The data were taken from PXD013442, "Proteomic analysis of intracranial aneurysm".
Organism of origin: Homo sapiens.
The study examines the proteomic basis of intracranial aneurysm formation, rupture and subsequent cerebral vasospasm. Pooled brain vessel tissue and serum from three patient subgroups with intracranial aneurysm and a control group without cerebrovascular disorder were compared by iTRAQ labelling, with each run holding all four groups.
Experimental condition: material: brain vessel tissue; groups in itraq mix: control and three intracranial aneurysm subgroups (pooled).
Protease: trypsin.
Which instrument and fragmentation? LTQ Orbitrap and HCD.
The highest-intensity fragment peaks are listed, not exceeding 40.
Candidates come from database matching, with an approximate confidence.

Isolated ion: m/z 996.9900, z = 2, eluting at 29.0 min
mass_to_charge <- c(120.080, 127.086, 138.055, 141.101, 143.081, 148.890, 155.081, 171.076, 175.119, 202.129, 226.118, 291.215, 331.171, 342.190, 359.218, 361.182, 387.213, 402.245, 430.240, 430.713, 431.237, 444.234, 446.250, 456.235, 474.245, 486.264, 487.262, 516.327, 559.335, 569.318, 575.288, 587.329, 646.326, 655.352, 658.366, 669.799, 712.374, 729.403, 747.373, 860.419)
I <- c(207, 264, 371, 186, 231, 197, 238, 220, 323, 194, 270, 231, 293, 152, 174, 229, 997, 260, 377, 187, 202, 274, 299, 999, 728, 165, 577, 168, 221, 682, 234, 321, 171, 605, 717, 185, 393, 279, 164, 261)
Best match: [iTRAQ4plex]-AGNSLAASTAEETAGSAQGR, probability 0.99
Molecular formula: C76[13C]3H133N26[15N]O33 | Calculated monoisotopic mass: 1991.9630 Da | Precursor error: +1.2 ppm | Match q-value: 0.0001 | Taxon: Homo sapiens | Residues the ladder does not order: A1-N3, S8-E12, G15-S16, A17-G19
Annotated peaks: 175.12 [y1]; 431.24 [y4]; 575.29 [y6]; 646.33 [y7]; 747.37 [y8]; 387.21 [b3]; 474.25 [b4]; 587.33 [b5]; 658.37 [b6]; 729.40 [b7]; 342.19 [y3-H2O]; 456.24 [b4-H2O]; 569.32 [b5-H2O]; 712.37 [b7-NH3]; 359.22 [a3]; 446.25 [a4]; 559.34 [a5]; 143.08 [int AA]